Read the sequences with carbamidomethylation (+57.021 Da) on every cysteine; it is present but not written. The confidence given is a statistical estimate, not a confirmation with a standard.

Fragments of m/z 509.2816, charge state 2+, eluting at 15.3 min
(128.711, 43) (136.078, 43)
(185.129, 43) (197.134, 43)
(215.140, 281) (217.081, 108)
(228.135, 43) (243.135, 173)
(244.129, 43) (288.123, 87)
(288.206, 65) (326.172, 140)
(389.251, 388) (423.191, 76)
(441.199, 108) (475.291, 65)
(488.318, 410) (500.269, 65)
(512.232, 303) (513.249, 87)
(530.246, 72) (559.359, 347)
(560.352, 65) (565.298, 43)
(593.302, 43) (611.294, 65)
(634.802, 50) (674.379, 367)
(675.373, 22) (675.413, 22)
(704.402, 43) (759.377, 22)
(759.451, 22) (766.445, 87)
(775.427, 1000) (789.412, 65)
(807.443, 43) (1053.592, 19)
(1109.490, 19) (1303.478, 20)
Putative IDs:
1. EITDAVTIR	very strong, 99%
Mods: none
Error: -1.5 ppm
Matched intensity: 77%
Bonds covered: 6 of 8
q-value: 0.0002
Fragment assignments:
  215.140 a(2)
  217.081 TD internal
  243.135 b(2)
  288.206 y(2)
  326.172 b(3)-H2O
  389.251 y(3)
  441.199 b(4)-H2O
  488.318 y(4)
  500.269 precursor-H2O++
  512.232 b(5)-H2O
  530.246 b(5)
  559.359 y(5)
  611.294 b(6)-H2O
  674.379 y(6)
  775.427 y(7)

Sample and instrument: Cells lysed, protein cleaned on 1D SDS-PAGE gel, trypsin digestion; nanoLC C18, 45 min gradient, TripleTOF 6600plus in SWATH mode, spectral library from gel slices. The sample: organism: Schwanniomyces etchellsii; strain: CECT 11406; material: yeast cells. Protease: trypsin. Instrument = TripleTOF 6600+.